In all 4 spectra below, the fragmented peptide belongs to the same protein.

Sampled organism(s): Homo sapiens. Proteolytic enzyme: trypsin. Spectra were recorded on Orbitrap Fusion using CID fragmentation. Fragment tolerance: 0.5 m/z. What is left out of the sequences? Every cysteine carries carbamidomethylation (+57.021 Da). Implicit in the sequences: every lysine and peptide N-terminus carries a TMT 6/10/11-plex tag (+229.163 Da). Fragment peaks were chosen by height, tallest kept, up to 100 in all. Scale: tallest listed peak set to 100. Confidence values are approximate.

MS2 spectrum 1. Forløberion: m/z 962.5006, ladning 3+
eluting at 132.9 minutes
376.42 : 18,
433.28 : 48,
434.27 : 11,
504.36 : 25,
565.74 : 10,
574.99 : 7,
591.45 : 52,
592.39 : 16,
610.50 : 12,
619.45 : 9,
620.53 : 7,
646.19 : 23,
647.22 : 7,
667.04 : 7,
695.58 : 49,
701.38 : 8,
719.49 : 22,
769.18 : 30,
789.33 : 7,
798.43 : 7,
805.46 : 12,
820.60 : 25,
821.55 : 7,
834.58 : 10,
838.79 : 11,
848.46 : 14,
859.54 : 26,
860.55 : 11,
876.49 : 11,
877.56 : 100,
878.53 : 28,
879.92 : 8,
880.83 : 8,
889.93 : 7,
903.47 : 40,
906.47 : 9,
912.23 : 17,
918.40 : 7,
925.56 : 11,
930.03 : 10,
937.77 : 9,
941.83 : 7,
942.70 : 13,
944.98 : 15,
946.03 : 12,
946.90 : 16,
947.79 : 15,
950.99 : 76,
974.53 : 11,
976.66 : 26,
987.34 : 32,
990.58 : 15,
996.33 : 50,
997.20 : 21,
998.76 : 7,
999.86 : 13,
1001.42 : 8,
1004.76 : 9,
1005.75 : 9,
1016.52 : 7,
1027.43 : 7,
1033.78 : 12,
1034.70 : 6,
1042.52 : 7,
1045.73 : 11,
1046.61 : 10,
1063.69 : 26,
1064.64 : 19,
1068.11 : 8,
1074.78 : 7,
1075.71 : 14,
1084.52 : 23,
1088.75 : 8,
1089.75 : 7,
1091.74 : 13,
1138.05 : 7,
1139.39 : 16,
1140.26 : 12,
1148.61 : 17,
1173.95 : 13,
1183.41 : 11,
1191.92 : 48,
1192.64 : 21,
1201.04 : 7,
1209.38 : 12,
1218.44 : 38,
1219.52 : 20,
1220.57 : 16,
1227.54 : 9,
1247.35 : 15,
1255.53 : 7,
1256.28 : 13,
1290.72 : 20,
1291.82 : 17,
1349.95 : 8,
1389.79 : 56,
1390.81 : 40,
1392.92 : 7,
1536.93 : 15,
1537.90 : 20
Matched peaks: y1+ +K (376.42); y2+ +G (433.28); y3+ +A (504.36); y4+ +S (591.45); y5+ +Q (719.49); y6+ +T (820.60); y7+ +G (877.56); y8+ +V (976.66); y9+ +S (1063.69); y12+ +GTQ (1349.95); y14++ +VF (798.43); b3+ +NFQ (619.45); b4+ +W (805.46); b5+ +A (876.49); b6+ +N (990.58); b7+ +T (1091.74); b8+ +G (1148.61); b10+ +AA (1290.72); b11+ +V (1389.79); b11++ (695.58); b12+ +F (1536.93); b12++ (769.18); b15++ +GTQ (912.23); b18++ +SVG (1033.78); b17-H2O++ (996.33); b20-H2O++ (1139.39); b22-H2O++ (1218.44); b5-NH3+ or y7-H2O+ (859.54); b21++ or y10+ (1191.92); y2+ 13C (434.27); y4+ 13C (592.39); y6+ 13C (821.55); y7+ 13C (878.53); y9+ 13C (1064.64); b10+ 13C (1291.82); b11+ 13C (1390.81)
Peptide matches:
  NFQWANTGAAVFGTQSVGTQSAGK 0.99

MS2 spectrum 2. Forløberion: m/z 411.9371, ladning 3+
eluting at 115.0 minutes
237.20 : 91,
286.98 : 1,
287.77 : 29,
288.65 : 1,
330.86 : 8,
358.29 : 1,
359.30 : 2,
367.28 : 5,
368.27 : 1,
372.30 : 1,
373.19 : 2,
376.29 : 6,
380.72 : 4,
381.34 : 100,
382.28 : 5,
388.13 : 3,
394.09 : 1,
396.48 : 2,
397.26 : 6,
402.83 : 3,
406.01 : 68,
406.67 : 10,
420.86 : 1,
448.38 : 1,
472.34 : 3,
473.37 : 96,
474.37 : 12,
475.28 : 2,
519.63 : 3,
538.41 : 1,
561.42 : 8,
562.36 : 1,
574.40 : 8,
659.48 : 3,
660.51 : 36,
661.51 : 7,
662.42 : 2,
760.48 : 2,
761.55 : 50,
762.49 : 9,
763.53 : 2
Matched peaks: y1+ +K (376.29); y2+ +P (473.37); y2++ (237.20); y3+ +T (574.40); y3++ (287.77); b3+ +FAL (561.42); b4+ +V (660.51); b4++ (330.86); b5+ +T (761.55); b5++ (381.34); y1-NH3+ (359.30); precursor-H2O+++ (406.01); y2+ 13C (474.37); b3+ 13C (562.36); b4+ 13C (661.51); b5+ 13C (762.49)
Peptide matches:
  FALVTPK 0.98

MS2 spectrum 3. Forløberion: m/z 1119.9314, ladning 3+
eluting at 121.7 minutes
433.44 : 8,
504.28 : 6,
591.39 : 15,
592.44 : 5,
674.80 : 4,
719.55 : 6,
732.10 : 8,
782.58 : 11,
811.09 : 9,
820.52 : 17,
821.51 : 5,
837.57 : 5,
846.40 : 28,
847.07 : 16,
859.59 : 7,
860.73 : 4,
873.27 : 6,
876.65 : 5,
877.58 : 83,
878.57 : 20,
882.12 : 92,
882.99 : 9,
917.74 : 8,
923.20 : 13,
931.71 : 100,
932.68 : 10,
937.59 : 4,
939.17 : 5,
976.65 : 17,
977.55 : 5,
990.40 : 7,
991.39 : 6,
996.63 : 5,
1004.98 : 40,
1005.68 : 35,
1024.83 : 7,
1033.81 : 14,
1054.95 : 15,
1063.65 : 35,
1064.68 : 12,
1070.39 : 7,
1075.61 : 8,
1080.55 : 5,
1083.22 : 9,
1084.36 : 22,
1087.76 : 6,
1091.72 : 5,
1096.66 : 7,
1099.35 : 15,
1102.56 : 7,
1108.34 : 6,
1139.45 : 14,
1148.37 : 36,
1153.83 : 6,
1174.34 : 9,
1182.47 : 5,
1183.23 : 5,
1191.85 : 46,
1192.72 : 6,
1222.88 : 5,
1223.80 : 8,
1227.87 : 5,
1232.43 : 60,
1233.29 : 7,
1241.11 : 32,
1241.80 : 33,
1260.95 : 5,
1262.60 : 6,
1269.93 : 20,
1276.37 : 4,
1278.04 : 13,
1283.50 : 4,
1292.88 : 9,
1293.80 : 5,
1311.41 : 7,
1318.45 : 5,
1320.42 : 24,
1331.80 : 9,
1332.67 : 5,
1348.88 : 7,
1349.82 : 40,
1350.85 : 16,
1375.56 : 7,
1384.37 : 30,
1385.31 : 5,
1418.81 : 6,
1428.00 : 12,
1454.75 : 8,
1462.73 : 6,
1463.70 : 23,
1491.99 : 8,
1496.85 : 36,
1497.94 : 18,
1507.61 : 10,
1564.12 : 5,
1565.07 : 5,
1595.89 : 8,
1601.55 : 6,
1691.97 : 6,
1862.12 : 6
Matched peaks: y2+ +GK (433.44); y4+ +SA (591.39); y5+ +Q (719.55); y6+ +T (820.52); y7+ +G (877.58); y8+ +V (976.65); y9+ +S (1063.65); y11+ +TQ (1292.88); y12+ +G (1349.82); y13+ +F (1496.85); y14+ +V (1595.89); y25++ (1507.61); b5+ (1091.72); b7+ +WA (1348.88); b8++ +N (732.10); b9++ +T (782.58); b10++ +G (811.09); b11+ +A (1691.97); b11++ (846.40); b12++ +A (882.12); b13+ +V (1862.12); b13++ (931.71); b14++ +F (1004.98); b15++ +G (1033.81); b16++ +T (1084.36); b17++ +Q (1148.37); b19++ +SV (1241.11); b20++ +G (1269.93); b21++ +T (1320.42); b22++ +Q (1384.37); b23++ +S (1428.00); b24++ +A (1463.70); b25++ +G (1491.99); y7-H2O+ (859.59); b17-H2O++ (1139.45); b19-H2O++ (1232.43); b23-H2O++ (1418.81); b18++ or y10+ (1191.85); b7-NH3+ or y12-H2O+ (1331.80); y4+ 13C (592.44); y6+ 13C (821.51); y7-H2O+ 13C (860.73); y7+ 13C (878.57); y8+ 13C (977.55); y9+ 13C (1064.68); y11+ 13C (1293.80); y12+ 13C (1350.85); y13+ 13C (1497.94)
Peptide matches:
  DKNFQWANTGAAVFGTQSVGTQSAGK 0.99

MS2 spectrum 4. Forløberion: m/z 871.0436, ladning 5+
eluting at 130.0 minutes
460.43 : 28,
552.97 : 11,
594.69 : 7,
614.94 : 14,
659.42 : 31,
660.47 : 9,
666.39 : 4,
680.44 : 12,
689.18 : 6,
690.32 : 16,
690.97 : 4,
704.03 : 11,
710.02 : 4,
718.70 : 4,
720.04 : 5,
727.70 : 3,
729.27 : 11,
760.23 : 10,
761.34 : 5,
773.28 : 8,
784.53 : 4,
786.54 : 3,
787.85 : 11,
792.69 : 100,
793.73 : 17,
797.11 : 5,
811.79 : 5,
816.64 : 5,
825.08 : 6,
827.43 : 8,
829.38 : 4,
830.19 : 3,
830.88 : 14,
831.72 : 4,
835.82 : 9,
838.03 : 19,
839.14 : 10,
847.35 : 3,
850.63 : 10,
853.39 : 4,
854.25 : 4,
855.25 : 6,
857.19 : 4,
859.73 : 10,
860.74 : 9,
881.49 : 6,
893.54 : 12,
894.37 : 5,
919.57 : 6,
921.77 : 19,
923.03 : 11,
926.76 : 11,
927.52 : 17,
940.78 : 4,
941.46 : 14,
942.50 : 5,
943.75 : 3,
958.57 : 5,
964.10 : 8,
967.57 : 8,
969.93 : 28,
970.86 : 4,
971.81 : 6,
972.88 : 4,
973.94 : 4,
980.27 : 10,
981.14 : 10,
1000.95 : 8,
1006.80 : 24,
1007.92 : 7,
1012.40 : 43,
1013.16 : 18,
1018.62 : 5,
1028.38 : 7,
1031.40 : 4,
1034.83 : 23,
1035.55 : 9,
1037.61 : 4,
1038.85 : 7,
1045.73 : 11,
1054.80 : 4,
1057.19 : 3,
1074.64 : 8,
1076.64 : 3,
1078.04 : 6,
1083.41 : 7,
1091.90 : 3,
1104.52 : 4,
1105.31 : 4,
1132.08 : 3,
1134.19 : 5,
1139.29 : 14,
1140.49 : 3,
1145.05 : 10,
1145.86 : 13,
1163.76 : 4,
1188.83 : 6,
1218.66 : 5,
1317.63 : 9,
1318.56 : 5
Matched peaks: y9+ (919.57); y9++ (460.43); y15++ (921.77); y17++ +PE (1034.83); y17+++ (690.32); y19+++ +PL (760.23); y20+++ +P (792.69); y26+++ (1012.40); b4+ (680.44); b5+ +F (827.43); b6+ +N (941.46); b7+ +Y (1104.52); b8+ +N (1218.66); b9+ +V (1317.63); b9++ (659.42); b6+ 13C (942.50); b9+ 13C (1318.56)
Peptide matches:
  GDDYFNYNVQQTSTNPPLPEPGYFTKPPIAAHASR 0.99

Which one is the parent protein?
E3 SUMO-protein ligase RanBP2 (RANBP2, P49792).